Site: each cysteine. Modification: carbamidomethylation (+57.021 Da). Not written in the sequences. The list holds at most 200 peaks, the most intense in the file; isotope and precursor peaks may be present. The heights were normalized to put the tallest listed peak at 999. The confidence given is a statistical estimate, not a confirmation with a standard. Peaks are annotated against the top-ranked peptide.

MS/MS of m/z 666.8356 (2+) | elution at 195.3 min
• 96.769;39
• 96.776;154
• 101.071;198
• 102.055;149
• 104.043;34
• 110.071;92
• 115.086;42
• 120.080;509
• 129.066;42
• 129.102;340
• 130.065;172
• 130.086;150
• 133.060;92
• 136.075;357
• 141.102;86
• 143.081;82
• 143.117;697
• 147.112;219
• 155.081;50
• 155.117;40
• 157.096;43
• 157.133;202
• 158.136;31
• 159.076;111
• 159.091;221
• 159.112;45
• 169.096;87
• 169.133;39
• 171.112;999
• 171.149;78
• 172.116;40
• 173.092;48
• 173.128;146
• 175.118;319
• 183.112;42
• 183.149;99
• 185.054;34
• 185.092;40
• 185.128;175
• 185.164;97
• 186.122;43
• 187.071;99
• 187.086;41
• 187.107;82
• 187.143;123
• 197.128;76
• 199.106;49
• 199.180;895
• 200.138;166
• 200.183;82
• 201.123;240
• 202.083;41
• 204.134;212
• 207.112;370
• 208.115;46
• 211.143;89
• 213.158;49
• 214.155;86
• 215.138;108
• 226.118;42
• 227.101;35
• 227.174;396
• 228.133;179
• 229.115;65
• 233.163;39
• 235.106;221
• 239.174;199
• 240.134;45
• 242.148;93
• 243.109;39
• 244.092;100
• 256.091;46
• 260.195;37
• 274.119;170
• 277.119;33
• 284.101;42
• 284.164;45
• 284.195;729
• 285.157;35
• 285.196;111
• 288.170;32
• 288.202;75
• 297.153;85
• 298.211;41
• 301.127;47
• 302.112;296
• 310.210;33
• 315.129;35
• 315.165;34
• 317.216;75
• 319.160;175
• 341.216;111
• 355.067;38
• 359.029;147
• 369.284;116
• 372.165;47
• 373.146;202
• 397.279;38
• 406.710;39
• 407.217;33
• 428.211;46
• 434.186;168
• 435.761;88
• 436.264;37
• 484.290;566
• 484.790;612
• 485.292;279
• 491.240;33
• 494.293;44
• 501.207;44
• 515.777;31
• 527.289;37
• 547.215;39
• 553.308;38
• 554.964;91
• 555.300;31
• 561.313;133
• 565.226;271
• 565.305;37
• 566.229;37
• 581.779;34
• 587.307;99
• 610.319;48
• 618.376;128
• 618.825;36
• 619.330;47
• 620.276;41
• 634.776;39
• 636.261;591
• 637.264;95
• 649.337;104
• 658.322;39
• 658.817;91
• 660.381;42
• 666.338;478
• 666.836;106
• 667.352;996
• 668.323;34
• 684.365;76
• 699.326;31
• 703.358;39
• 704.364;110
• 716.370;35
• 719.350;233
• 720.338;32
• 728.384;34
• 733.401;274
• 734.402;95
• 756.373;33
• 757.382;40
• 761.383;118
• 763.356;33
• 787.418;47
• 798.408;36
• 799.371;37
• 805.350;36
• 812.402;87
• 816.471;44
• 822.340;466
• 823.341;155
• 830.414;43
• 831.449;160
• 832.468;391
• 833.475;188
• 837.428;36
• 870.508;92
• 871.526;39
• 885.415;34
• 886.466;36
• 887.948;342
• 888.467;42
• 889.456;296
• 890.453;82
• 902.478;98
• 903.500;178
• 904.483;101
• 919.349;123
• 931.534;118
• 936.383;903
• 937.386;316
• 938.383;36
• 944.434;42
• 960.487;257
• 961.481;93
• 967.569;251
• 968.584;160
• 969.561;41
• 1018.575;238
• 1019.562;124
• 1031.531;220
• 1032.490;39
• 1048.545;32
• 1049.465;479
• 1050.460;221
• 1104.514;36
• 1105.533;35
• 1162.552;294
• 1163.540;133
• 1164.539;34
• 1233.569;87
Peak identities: y1 +K 147.112, y2 +G 204.134, y3 +N[Deamidated] 319.160, y4 +D 434.186, y5 +M 565.226, y6 +A 636.261, y7 +W 822.340, y8 +N 936.383, y9 +L 1049.465, y10 +L 1162.552, y10^2+ 581.779, b2 +VA 171.112, b3 +L 284.195, b4 +L 397.279, y1-18 129.102, y1-17 130.086, y2-18 186.122, y2-17 187.107, y5-18 547.215, y8-17 919.349, b5-17 494.293, a2 143.117, a4 369.284, precursor-17^2+ 658.322, precursor^2+ 666.836, int ALL 298.211, int LLN 341.216, int NWA 372.165, imm. W 159.091, b2 13C 172.116, b3 13C 285.196, y5 13C 566.229, y6 13C 637.264, y7 13C 823.341, y8 13C 937.386, y8 13C2 938.383, y9 13C 1050.460
Peptide matches:
  VALLNWAMDN[Deamidated]GK (confidence 99%)
Mods: deamidation on N10 | Formula: C59H93N15O18S | Monoisotopic mass: 1331.6544 Da | Explained intensity: 31%

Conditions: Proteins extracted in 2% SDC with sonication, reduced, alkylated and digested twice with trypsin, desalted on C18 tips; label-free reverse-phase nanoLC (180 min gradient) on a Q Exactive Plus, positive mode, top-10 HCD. Experimental condition: organism: Synechococcus; treatment: cyanophage infection. The proteins underwent trypsin digestion. For these spectra the fragmentation method was HCD.